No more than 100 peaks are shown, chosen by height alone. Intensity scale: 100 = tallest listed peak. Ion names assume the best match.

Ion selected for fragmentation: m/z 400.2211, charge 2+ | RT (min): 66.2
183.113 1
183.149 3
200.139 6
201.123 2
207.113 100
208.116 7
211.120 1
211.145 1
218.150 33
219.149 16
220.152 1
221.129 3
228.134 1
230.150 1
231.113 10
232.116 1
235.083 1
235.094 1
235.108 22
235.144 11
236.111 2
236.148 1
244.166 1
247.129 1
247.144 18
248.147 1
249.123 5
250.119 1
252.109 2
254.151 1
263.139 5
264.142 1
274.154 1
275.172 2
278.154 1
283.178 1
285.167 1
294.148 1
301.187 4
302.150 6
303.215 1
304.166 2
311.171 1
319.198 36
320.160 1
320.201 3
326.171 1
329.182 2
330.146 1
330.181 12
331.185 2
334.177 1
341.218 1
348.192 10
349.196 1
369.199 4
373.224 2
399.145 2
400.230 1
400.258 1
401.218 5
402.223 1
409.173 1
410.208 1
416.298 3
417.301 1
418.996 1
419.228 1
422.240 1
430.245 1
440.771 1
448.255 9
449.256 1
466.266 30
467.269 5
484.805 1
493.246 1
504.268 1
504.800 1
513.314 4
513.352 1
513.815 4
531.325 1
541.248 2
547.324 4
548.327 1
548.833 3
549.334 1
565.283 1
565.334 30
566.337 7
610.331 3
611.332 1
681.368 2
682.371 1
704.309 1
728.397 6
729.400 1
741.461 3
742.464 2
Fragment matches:
y2: 218.15
y3: 319.20
y4: 466.27
y5: 565.33
y6: 728.40
b2: 235.11
b3: 334.18
y2-18: 200.14
y2-17: 201.12
y3-18: 301.19
y4-18: 448.26
y5-18: 547.32
a2: 207.11
internal VF-28: 219.15
internal FT-28: 221.13
internal FT-18: 231.11
internal YV-28: 235.14
internal VF: 247.14
internal FT: 249.12
internal YV: 263.14
internal FTA-18: 302.15
internal FTA: 320.16
internal VFT-18: 330.18
internal VFT: 348.19
internal YVF: 410.21
internal VFTA: 419.23
a2 M+1: 208.12
internal VF-28 M+1: 220.15
internal FT-18 M+1: 232.12
b2 M+1: 236.11
internal YV-28 M+1: 236.15
internal VF M+1: 248.15
internal YV M+1: 264.14
y3 M+1: 320.20
internal VFT-18 M+1: 331.19
internal VFT M+1: 349.20
y4-18 M+1: 449.26
y4 M+1: 467.27
y5-18 M+1: 548.33
y5 M+1: 566.34
y6 M+1: 729.40
ID: AYVFTAK (confident, 99%)
Modified residues: none
Chemical formula: C39H58N8O10
Monoisotopic mass: 798.4276 Da
Mass error: +0.1 ppm
Cleavages seen: 5 of 6
Organism: Chlorobaculum tepidum
Order not fixed by the main ion series: A6-K7

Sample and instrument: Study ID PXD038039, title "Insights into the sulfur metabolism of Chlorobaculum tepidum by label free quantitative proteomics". Taxon: Chlorobaculum tepidum TLS. Sample details: material: whole cell lysate; time: 20 hours post incubation. The protein sample was treated with trypsin for digestion. The peptide ions were fragmented by HCD.